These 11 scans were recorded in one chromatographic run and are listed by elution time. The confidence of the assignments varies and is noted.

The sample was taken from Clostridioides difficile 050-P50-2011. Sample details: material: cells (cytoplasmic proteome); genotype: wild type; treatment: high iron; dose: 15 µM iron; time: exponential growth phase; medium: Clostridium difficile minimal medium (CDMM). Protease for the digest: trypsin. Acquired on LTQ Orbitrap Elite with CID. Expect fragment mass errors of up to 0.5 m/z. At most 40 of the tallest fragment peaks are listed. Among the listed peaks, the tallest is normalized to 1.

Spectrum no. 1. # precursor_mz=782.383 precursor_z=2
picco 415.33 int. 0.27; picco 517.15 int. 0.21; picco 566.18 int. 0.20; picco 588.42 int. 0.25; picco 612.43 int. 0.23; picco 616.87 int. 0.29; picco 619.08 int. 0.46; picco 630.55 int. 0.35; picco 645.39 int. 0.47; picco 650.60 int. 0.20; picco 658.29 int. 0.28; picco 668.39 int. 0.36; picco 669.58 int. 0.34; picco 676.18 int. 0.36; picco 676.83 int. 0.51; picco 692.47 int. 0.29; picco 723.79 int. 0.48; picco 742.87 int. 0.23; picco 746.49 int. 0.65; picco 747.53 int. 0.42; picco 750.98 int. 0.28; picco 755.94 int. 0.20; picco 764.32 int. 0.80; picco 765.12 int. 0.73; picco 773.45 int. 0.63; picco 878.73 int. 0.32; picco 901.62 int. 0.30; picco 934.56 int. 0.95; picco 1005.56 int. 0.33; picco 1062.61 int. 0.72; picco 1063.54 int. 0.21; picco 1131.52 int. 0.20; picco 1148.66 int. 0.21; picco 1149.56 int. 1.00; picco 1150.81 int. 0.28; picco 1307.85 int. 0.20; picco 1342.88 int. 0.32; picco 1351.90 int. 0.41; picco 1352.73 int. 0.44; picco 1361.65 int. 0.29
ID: VIN[+0.9840]SSGASTTGGNNVGK (confidence 95%)
Peak assignments: {"1149.56": "y13", "934.56": "y10", "1062.61": "y12", "746.49": "y8", "773.45": "precursor-H2O++", "645.39": "y7", "619.08": "y14++", "1005.56": "y11", "901.62": "b10-H2O", "415.33": "b4", "588.42": "y6", "612.43": "b7-H2O", "1063.54": "y12 13C"}

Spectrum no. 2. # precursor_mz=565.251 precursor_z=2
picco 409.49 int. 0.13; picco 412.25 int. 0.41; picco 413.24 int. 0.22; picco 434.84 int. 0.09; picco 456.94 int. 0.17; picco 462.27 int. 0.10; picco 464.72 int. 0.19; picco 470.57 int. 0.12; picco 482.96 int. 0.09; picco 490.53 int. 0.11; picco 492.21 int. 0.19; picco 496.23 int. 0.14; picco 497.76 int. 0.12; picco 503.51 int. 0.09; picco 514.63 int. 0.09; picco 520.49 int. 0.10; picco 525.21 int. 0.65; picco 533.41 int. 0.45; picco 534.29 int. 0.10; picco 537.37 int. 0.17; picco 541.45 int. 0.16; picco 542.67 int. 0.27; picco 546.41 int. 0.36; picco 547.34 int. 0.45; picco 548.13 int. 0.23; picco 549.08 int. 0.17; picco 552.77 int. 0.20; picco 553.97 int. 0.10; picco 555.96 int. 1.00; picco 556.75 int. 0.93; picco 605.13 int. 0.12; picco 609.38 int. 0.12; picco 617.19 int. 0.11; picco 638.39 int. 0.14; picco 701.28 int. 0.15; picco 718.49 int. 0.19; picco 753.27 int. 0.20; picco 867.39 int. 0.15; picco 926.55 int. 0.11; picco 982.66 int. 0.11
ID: M[+15.9949]DNDLINAAH (confidence 99%)
Peak assignments: {"555.96": "precursor-H2O++", "525.21": "y5", "412.25": "y4", "753.27": "y7", "492.21": "b4", "718.49": "b6", "867.39": "y8", "701.28": "b6-NH3", "638.39": "y6", "605.13": "b5"}

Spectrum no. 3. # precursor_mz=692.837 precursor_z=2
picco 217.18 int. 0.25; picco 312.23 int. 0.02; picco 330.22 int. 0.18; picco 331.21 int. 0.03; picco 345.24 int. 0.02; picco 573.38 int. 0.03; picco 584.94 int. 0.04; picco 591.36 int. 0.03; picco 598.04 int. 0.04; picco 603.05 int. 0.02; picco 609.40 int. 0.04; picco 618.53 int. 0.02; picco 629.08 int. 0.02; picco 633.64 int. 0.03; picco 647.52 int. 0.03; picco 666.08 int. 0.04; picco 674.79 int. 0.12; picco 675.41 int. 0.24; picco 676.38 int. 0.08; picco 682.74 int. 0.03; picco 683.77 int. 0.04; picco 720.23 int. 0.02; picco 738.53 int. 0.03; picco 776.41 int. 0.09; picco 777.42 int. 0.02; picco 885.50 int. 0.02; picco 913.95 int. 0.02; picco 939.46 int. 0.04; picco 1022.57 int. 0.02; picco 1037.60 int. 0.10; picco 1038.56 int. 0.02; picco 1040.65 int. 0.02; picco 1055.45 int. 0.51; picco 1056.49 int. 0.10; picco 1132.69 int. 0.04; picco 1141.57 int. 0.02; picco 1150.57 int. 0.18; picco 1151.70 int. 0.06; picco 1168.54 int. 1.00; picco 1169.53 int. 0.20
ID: TAATTYEM[+15.9949]GILPT (confidence 99%)
Peak assignments: {"1168.54": "b11", "1055.45": "b10", "217.18": "y2", "1169.53": "b11 13C", "330.22": "y3", "1150.57": "b11-H2O", "1056.49": "b10 13C", "1037.60": "b10-H2O", "776.41": "y7", "1151.70": "b11-H2O 13C", "683.77": "precursor-H2O++", "939.46": "y8", "609.40": "b6", "738.53": "b7", "591.36": "b6-H2O", "312.23": "y3-H2O", "1040.65": "y9", "1141.57": "y10", "345.24": "b4", "777.42": "y7 13C", "1022.57": "y9-H2O", "1038.56": "b10-H2O 13C"}

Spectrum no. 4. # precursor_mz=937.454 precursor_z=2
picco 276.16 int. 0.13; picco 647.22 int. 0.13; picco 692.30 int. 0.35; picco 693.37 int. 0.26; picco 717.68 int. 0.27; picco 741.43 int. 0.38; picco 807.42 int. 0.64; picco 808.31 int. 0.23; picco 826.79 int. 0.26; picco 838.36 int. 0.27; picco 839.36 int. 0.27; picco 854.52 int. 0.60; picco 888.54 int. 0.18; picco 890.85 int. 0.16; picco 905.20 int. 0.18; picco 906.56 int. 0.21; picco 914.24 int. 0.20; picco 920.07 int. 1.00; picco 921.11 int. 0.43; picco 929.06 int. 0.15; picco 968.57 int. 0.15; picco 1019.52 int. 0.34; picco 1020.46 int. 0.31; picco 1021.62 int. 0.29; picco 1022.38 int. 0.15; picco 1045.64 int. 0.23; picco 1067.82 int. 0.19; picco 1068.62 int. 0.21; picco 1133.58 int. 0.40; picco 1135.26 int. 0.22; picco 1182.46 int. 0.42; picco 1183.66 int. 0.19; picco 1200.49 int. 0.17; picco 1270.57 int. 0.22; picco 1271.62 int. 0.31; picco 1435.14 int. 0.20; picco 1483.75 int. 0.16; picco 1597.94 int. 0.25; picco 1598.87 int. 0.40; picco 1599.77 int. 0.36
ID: VVLEYHLNVN[+0.9840]GEDDTR (confidence 99%)
Peak assignments: {"807.42": "y7", "854.52": "b7", "1133.58": "y10", "1598.87": "b14", "741.43": "b6", "1599.77": "b14 13C", "692.30": "y6", "1020.46": "y9", "838.36": "y14++", "717.68": "y12++", "808.31": "y7 13C", "1270.57": "y11", "906.56": "y8", "1483.75": "b13", "968.57": "b8", "276.16": "y2"}

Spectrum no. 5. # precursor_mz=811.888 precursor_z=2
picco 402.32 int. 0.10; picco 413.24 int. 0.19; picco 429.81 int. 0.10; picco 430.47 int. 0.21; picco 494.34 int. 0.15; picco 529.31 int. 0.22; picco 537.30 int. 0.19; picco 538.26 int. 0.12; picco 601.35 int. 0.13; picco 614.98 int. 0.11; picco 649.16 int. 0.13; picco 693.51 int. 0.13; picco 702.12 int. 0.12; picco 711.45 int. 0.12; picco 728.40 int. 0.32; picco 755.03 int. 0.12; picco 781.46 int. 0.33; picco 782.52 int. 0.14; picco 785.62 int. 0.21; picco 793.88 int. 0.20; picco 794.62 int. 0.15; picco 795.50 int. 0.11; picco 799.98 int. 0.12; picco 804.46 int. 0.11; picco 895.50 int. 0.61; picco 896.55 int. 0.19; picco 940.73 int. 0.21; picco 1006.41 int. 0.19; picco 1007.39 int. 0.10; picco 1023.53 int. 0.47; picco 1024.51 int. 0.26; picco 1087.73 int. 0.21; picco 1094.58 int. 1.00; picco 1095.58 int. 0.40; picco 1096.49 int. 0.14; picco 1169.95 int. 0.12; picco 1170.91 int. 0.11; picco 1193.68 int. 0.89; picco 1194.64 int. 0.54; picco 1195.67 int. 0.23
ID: NSN[+0.9840]IVAQNPFTSDSK (confidence 65%) or N[+0.9840]SNIVAQNPFTSDSK (confidence 25%)
Peak assignments, assuming the first: {"1094.58": "y10", "1193.68": "y11", "895.50": "y8", "1194.64": "y11 13C", "1023.53": "y9", "1095.58": "y10 13C", "781.46": "y7", "728.40": "b7", "1024.51": "y9 13C", "529.31": "b5", "896.55": "y8 13C", "413.24": "b4-NH3", "537.30": "y5", "782.52": "y7 13C", "755.03": "y14++", "711.45": "y13++ or b7-NH3", "402.32": "a4"}

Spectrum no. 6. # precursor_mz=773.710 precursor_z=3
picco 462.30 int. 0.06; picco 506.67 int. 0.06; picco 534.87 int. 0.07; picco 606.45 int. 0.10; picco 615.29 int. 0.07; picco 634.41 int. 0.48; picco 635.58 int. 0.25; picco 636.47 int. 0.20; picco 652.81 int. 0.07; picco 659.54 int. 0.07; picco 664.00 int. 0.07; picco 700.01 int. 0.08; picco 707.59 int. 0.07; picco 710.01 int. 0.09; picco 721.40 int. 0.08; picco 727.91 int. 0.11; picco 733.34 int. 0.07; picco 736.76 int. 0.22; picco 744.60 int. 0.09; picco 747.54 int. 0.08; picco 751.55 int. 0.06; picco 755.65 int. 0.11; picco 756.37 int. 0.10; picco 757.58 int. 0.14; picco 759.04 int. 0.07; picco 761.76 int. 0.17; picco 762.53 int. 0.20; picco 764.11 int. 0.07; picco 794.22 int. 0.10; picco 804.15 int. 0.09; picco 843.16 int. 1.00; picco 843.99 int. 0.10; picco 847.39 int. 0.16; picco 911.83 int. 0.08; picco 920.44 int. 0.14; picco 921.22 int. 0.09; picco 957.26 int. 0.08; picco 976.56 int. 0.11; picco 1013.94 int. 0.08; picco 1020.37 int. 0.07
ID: LESTQNNLN[+0.9840]NTLENVTAAESR (confidence 20%) or LESTQNNLNNTIENVTAAESR at M+1 (confidence 15%) or LESTQN[+0.9840]NLNNTIENVTAAESR (confidence 15%) or LESTQNN[+0.9840]LNNTIENVTAAESR (confidence 15%) or something else (confidence 35%)
Peak assignments, assuming the first: {"843.16": "b15++", "634.41": "y6", "635.58": "y6 13C", "847.39": "y8", "727.91": "b13-H2O++", "976.56": "y9", "794.22": "b14++", "652.81": "y12++", "733.34": "y7", "462.30": "y4"}

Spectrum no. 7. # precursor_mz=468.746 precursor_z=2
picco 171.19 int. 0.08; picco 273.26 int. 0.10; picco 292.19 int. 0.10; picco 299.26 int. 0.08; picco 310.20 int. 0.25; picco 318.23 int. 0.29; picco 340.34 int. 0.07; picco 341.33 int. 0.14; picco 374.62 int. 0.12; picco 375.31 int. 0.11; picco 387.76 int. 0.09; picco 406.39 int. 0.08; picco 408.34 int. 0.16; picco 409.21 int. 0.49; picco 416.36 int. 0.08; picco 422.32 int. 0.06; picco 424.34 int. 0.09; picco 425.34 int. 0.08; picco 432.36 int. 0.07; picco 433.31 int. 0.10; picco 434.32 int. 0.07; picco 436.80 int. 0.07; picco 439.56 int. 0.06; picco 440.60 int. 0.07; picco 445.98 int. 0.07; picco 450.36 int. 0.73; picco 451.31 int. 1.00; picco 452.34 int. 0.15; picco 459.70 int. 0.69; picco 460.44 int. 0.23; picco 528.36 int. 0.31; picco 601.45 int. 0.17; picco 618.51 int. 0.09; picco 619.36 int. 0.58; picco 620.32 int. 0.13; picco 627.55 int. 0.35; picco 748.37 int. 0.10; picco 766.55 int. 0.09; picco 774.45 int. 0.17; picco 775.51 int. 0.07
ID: VAFPIVM[+15.9949]GS (confidence 99%)
Peak assignments: {"459.70": "precursor-H2O++", "619.36": "y6", "409.21": "y4", "627.55": "b6", "528.36": "b5", "318.23": "b3", "310.20": "y3", "774.45": "b7", "620.32": "y6 13C", "292.19": "y3-H2O", "748.37": "y7-H2O", "766.55": "y7", "171.19": "b2", "775.51": "b7 13C"}

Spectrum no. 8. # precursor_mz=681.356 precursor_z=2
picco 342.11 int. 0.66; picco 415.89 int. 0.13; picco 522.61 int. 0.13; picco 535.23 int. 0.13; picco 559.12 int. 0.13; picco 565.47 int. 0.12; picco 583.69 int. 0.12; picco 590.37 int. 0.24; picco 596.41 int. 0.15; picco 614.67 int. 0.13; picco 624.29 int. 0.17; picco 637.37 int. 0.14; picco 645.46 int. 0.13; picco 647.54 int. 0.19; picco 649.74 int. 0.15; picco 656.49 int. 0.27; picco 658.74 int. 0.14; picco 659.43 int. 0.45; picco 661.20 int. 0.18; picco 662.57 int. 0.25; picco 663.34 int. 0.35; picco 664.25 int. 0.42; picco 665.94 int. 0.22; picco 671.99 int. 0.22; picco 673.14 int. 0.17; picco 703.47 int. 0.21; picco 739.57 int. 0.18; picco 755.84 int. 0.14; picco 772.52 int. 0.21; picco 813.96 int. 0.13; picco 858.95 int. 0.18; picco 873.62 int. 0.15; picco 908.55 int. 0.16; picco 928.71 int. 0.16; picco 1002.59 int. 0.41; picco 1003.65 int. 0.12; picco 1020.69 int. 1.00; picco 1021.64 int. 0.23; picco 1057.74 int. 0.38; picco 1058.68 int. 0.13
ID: NQVPGYLTAIGTQ (confidence 40%) or something else (confidence 60%)
Peak assignments: {"1020.69": "y10", "342.11": "b3", "659.43": "b6", "1057.74": "b10", "590.37": "y6", "1021.64": "y10 13C", "772.52": "b7", "703.47": "y7", "873.62": "b8", "1058.68": "b10 13C"}

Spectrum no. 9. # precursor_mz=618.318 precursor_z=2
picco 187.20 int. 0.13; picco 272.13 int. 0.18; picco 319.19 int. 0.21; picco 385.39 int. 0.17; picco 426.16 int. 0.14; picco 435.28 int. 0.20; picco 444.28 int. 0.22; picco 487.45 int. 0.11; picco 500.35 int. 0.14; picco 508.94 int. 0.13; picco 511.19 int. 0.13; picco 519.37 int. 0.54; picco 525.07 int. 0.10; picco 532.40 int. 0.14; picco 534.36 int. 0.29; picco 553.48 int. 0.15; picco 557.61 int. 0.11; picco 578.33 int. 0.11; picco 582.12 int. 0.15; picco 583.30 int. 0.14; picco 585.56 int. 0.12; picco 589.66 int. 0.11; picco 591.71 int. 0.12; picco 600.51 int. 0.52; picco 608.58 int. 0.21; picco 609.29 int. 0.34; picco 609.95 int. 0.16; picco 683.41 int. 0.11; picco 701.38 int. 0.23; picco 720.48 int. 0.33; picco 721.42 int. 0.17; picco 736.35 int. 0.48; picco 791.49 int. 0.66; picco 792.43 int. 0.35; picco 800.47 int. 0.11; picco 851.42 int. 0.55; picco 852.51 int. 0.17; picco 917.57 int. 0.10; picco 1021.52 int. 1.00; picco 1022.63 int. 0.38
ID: GADSIAWVM[+15.9949]IR at M+1 (confidence 99%)
Peak assignments: {"791.49": "y6", "792.43": "y6 13C", "609.29": "precursor-H2O++", "720.48": "y5", "534.36": "y4", "701.38": "b7", "444.28": "b5", "435.28": "y3", "721.42": "y5 13C", "426.16": "b5-H2O", "683.41": "b7-H2O", "800.47": "b8"}

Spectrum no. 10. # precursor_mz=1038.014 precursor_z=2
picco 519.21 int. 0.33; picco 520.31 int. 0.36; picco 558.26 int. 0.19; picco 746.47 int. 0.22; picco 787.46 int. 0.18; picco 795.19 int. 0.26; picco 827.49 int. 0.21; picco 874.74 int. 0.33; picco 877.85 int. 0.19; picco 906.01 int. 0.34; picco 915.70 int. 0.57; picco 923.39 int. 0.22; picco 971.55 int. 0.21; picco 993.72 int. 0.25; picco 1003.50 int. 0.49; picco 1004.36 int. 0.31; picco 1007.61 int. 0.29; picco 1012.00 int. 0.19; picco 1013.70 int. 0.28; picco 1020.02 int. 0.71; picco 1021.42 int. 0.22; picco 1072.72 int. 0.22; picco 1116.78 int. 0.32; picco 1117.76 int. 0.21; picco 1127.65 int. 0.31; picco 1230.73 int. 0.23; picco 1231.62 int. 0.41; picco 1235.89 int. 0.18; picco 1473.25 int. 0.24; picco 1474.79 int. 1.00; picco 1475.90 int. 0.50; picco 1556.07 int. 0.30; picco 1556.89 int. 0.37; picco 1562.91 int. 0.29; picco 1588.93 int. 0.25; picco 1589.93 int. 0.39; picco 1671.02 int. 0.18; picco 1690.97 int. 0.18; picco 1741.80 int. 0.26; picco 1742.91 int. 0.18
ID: DLGVTNPFNIEQNIDAGTR at M+1 (confidence 85%) or DLGVTDPFNIEQNIDAGTR (confidence 15%)
Peak assignments, assuming the first: {"1474.79": "y13", "1475.90": "y13 13C", "1003.50": "y9", "519.21": "y5", "874.74": "y8", "1116.78": "y10", "1004.36": "y9 13C", "1556.07": "b14", "795.19": "y14++", "1741.80": "b16", "1588.93": "y14", "1230.73": "y11", "746.47": "y7", "827.49": "b8-NH3", "1117.76": "y10 13C", "1742.91": "b16 13C", "1671.02": "b15"}

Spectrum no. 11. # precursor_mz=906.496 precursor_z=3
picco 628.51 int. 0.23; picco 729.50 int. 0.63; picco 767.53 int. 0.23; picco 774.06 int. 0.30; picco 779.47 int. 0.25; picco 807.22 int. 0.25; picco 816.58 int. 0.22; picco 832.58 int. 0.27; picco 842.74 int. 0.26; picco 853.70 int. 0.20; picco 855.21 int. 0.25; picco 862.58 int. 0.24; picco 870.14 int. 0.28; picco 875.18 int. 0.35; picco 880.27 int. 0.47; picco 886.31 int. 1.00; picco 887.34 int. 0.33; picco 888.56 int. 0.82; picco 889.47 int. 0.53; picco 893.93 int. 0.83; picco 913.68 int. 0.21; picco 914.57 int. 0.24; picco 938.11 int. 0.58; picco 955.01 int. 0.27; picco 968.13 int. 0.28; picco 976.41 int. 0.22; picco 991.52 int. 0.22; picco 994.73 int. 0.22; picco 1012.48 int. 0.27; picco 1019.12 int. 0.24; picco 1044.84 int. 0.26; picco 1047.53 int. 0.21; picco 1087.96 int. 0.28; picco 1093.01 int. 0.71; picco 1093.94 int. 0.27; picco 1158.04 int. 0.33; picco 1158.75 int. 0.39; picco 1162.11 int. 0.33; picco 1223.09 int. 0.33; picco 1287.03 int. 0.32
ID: TGAM[+15.9949]PSIVDGVGQGLGFTVALTIIGAVR at M+1 (confidence 90%)
Peak assignments: {"888.56": "b9", "1093.01": "b23-H2O++", "729.50": "y7", "938.11": "b20++", "889.47": "b9 13C", "1158.04": "b24++", "842.74": "y8", "628.51": "y6", "994.73": "b21++ or y10-H2O", "913.68": "y9"}